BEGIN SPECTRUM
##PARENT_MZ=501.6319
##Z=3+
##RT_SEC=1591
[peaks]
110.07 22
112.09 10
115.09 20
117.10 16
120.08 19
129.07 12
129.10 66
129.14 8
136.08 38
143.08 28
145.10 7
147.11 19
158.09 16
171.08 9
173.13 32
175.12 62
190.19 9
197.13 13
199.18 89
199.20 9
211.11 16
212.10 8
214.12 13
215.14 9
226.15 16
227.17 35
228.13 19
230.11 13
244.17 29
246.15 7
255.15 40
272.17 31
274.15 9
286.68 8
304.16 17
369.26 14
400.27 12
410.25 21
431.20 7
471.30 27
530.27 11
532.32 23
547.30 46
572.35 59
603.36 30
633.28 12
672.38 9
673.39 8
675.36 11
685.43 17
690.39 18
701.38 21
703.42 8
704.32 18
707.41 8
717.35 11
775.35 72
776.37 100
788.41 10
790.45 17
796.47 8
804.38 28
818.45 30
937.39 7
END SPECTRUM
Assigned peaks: 112.09 (immonium R-NH3), 136.08 (immonium Y), 158.09 (y1-NH3), 175.12 (y1), 255.15 (y2-NH3), 272.17 (y2), 286.68 (y5 2+), 369.26 (b3), 400.27 (y3), 471.30 (y4), 532.32 (b4), 572.35 (y5), 603.36 (b5), 672.38 (b6-H2O), 685.43 (y6), 690.39 (b6), 796.47 (y7-NH3), 818.45 (b7)
Candidate peptides:
  RVIYASQITAKPR - firm, 99%
Formula: C67H115N21O18; Monoisotopic mass: 1501.8729 Da; Precursor mass error: +0.6 ppm; Cleavages seen: 10 of 12; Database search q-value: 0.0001; Species: Arabidopsis thaliana; Observed mass: 1501.874 Da

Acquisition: Digestion: trypsin. The instrument was Q Exactive, and the fragmentation method was HCD.